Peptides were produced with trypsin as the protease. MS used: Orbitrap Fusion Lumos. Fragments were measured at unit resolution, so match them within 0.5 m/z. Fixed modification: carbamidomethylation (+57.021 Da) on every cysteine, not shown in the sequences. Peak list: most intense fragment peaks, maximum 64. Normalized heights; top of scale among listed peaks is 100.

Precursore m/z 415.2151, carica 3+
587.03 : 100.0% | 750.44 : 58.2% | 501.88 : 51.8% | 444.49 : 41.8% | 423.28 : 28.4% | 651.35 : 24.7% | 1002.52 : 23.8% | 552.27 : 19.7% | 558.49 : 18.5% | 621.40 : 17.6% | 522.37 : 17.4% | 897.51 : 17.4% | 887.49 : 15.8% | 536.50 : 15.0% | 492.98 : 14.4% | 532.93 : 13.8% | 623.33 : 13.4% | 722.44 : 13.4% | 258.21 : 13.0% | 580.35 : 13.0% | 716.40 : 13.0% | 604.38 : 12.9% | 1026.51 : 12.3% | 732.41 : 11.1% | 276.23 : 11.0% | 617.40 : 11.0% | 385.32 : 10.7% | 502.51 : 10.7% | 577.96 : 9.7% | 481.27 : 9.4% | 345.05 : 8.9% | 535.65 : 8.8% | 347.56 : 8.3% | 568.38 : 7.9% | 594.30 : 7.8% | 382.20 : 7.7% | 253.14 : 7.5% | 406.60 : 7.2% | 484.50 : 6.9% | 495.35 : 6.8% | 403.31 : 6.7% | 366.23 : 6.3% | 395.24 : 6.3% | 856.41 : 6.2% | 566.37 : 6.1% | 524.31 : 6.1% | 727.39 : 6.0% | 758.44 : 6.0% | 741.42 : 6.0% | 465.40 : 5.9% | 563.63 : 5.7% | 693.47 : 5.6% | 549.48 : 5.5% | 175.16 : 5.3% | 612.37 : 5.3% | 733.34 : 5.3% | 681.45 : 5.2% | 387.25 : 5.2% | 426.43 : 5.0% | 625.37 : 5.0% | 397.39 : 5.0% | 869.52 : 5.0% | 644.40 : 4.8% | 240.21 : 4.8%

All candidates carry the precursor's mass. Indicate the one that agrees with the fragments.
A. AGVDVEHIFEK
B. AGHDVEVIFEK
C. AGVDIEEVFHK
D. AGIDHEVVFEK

AGIDHEVVFEK, candidate D. Matching b and y ions: 7 for A, 8 for B, 3 for C and 15 for D.

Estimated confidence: 99%
Marked peaks: 276.23: y2 | 423.28: y3 | 522.37: y4 | 621.40: y5 | 750.44: y6 | 887.49: y7 | 444.49: y7(2+) | 1002.52: y8 | 501.88: y8(2+) | 558.49: y9(2+) | 587.03: y10(2+) | 623.33: b6 | 722.44: b7 | 258.21: y2-H2O | 604.38: y5-NH3 | 732.41: y6-H2O | 869.52: y7-H2O | 492.98: y8-H2O(2+) | 577.96: y10-H2O(2+) | 733.34: y6-H2O 13C